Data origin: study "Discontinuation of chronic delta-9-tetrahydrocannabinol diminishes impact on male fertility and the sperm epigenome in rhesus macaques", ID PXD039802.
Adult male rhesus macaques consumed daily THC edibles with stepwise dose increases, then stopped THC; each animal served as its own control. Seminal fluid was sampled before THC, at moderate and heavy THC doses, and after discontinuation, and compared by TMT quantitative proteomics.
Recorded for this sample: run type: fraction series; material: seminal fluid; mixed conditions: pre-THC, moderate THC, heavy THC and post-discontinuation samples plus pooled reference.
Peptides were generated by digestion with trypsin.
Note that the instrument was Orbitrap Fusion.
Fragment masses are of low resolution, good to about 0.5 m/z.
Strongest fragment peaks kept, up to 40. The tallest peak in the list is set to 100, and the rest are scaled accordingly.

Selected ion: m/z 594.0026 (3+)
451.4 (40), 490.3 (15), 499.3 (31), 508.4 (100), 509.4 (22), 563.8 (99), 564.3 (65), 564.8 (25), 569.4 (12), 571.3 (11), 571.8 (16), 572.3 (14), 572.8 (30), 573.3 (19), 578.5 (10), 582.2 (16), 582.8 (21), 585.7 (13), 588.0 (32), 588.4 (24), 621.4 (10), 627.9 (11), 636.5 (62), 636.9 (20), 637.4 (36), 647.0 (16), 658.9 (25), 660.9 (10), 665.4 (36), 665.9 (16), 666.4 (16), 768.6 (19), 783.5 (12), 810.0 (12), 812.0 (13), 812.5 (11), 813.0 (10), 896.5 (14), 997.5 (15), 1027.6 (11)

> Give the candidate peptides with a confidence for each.
[TMTpro]-SNYVGATFQGK[TMTpro]
Confidence: 99%

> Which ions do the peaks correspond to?
451.4,y1
490.3,y2-H2O or b7-H2O 2+
499.3,b7 2+
508.4,y2
509.4,y2 iso1
563.8,b8-H2O 2+
572.8,b8 2+
588.0,p-H2O 3+
627.9,b9-H2O 2+
636.5,y3
636.9,b9 2+
665.4,b10 2+
768.6,b4
783.5,y4
896.5,b6
997.5,b7

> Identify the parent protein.
Disintegrin and metalloproteinase domain-containing protein 2 (ADAM2, F7HJK0), residues 275 to 285 (shared; other genes: 1).